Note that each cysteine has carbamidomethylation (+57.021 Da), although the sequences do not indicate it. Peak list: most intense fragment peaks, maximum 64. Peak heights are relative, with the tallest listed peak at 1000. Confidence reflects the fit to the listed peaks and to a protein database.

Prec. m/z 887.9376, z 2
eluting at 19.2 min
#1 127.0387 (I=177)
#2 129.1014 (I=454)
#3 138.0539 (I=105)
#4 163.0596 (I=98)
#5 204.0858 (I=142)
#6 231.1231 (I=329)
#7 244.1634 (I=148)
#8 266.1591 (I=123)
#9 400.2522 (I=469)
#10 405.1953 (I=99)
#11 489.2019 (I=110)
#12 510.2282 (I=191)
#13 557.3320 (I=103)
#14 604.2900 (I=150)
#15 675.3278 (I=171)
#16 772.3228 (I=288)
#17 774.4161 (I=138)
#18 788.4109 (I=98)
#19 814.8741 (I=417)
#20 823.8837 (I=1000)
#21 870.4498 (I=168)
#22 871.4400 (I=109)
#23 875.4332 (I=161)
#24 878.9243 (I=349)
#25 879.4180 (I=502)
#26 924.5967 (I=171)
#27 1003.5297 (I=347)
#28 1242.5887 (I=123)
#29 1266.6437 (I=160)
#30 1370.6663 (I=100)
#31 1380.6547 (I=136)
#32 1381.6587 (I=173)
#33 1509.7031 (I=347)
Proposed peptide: KHEDFDKSLAAQEEK
Confidence: almost certain, 99%
Mods: none; Formula: C76H119N21O28; Calculated monoisotopic mass: 1773.8533 Da; Bonds covered: 12 of 14; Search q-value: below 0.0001; Observed mass: 1773.861 Da
Peak identities:
129.1014  y(1)-H2O
266.1591  b(2)
400.2522  internal KSLA
405.1953  y(3)
510.2282  b(4)
604.2900  y(5)
675.3278  y(6)
772.3228  b(6)
788.4109  y(7)
814.8741  b(14) 2+
823.8837  y(14) 2+
875.4332  y(8)
878.9243  prec-H2O 2+
879.4180  prec-NH3 2+
1003.5297  y(9)
1242.5887  b(11)
1370.6663  b(12)
1380.6547  y(12)
1381.6587  y(12) M+1
1509.7031  y(13)

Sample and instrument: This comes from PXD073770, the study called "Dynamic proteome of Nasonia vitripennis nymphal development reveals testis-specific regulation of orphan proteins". The sample was prepared from Nasonia vitripennis. Peptides were generated by digestion with trypsin. Analysis was carried out on Q Exactive HF.